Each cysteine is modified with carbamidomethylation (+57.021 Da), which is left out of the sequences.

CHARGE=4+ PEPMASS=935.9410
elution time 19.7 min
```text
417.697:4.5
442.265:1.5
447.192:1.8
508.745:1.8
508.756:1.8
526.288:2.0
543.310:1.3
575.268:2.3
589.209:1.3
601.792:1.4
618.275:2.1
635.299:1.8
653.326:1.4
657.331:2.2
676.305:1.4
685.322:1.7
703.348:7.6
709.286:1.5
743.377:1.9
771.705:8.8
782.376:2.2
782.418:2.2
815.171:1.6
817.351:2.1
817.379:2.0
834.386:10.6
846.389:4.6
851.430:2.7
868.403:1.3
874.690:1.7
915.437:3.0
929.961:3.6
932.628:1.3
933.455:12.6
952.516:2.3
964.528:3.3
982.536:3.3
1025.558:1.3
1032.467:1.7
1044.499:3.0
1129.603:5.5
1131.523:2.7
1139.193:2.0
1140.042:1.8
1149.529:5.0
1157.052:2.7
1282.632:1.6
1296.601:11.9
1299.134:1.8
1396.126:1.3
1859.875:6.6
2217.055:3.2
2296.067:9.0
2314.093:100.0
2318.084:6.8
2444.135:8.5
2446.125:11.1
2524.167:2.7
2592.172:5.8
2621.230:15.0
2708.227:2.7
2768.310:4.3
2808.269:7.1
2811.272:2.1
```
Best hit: QVTLTCMVTDFMPEDIYVEWTNN(deam)GKTELNYK
Posterior probability: 75%
Competing matches: QVTLTCMVTDFMPEDIYVEWTN(deam)NGKTELNYK (prob. 15%); other (prob. 10%)
Ion assignments under the best match: 952.516 -> y8 | 1282.632 -> y11 | 1859.875 -> y15 | 1044.499 -> y17²⁺ | 2217.055 -> y18 | 2314.093 -> y19 | 2592.172 -> y21 | 2808.269 -> y23 | 442.265 -> b4 | 543.310 -> b5 | 703.348 -> b6 | 834.386 -> b7 | 933.455 -> b8 | 1149.529 -> b10 | 1296.601 -> b11 | 2296.067 -> y19-H2O | 1396.126 -> y23-NH3²⁺ | 526.288 -> b5-NH3 | 817.351 -> b7-NH3 | 915.437 -> b8-H2O | 1131.523 -> b10-H2O | 447.192 -> internal MVTD | 618.275 -> internal PEDIY

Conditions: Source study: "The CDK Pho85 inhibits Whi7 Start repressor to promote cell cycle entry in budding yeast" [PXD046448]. The sample was taken from Saccharomyces cerevisiae. Anti-HA immunoprecipitation of Whi7-HA, SP3 cleanup, trypsin digestion, TiO2 phosphopeptide enrichment, Evosep One LC, timsTOF Flex ddaPASEF positive mode. Conditions of this sample: genotype: wild type. The peptides result from digestion with trypsin.